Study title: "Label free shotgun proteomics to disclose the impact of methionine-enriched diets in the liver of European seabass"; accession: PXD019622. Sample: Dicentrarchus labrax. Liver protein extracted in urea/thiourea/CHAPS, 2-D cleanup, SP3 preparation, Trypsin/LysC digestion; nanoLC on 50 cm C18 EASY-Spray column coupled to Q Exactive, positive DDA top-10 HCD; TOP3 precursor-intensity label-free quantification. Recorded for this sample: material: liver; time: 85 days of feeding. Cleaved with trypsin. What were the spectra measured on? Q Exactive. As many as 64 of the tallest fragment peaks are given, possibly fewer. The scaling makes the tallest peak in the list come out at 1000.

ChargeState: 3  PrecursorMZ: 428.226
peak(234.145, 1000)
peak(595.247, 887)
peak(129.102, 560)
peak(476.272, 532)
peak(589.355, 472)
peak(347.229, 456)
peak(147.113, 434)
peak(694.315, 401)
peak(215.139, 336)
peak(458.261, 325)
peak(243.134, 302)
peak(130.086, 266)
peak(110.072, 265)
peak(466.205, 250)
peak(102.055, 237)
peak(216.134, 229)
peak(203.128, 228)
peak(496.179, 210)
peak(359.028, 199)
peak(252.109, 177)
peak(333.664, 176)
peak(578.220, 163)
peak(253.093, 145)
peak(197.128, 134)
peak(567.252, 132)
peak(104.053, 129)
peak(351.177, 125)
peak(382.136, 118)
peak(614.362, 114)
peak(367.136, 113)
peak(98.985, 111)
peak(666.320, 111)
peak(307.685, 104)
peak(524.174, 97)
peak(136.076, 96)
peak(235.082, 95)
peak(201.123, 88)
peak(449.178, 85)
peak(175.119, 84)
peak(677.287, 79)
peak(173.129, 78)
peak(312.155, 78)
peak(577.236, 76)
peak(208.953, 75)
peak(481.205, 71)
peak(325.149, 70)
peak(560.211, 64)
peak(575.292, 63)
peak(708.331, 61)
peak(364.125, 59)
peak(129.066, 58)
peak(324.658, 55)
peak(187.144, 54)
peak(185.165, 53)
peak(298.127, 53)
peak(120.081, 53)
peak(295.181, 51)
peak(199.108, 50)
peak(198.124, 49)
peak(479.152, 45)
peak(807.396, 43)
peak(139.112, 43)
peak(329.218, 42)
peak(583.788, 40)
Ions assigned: 147.113 = y1+ +K | 234.145 = y2+ +S | 347.229 = y3+ +I | 476.272 = y4+ +E | 589.355 = y5+ +L | 295.181 = y5++ | 351.177 = b3+ +VNH | 466.205 = b4+ +D | 595.247 = b5+ +E | 298.127 = b5++ | 694.315 = b6+ +V | 807.396 = b7+ +L | 129.102 = y1-H2O+ | 130.086 = y1-NH3+ | 216.134 = y2-H2O+ | 329.218 = y3-H2O+ | 458.261 = y4-H2O+ | 583.788 = y10-NH3++ | 449.178 = b4-NH3+ | 577.236 = b5-H2O+ | 578.220 = b5-NH3+ | 677.287 = b6-NH3+ | 567.252 = a5+ | 666.320 = a6+ | 173.129 = internal-IS-CO | 201.123 = internal-IS | 215.139 = internal-LE-CO | 243.134 = internal-LE | 252.109 = internal-NH | 253.093 = internal-HD | 364.125 = internal-HDE-H2O | 367.136 = internal-NHD | 382.136 = internal-HDE | 481.205 = internal-HDEV | 496.179 = internal-NHDE | 102.055 = imm(E) | 110.072 = imm(H)
Candidate peptides: {"VNHDEVLEISK": "confident"}
PTMs: none | Formula: C55H91N15O20 | Monoisotopic mass: 1281.6565 Da | Share of listed intensity explained: 79% | Bonds covered: 8 of 10 | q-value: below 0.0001 | From protein: Purine nucleoside phosphorylase (pnp4b, A0A8P4GNP7) | Species: Dicentrarchus labrax | Precursor neutral mass: 1281.656 Da | Residues whose order the peaks leave open: V1-H3